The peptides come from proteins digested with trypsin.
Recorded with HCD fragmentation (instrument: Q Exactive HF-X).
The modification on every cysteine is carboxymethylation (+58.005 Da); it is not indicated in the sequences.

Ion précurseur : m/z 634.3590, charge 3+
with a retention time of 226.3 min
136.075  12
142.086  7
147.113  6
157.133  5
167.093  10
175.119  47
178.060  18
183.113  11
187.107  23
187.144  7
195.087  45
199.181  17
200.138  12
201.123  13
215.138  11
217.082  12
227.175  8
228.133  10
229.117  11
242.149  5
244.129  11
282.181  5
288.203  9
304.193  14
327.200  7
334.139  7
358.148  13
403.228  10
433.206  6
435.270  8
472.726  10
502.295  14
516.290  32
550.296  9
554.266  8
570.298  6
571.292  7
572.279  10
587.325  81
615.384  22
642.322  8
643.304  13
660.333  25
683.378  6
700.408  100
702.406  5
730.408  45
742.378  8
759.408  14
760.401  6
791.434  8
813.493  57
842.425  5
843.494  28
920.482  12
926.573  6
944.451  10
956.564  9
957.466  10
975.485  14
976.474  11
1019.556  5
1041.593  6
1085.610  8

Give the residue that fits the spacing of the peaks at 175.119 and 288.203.
The match is leucine or isoleucine (L/I): gap 113.084, residue mass 113.084.

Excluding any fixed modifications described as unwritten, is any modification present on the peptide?
No, nothing to report.

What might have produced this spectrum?
QVVFDAVTDIIIANNLR
Confidence: 90%

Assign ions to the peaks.
175.119  y1
183.113  VT-H2O internal
199.181  II-CO internal
200.138  a2
201.123  VT internal
217.082  TD internal
227.175  II internal
228.133  b2
229.117  DI internal
288.203  y2
327.200  b3
334.139  FDA internal
433.206  VFDA internal
516.290  y4
570.298  y5-NH3
571.292  b5-H2O
572.279  b5-NH3
587.325  y5
642.322  b6-H2O
643.304  b6-NH3
660.333  b6
683.378  y6-NH3
700.408  y6
742.378  b7-NH3
759.408  b7
813.493  y7
842.425  b8-H2O
926.573  y8
957.466  b9-H2O
975.485  b9
1041.593  y9

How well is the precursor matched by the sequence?
Referenced to the computed m/z of 634.3545, the error is +7.0 ppm.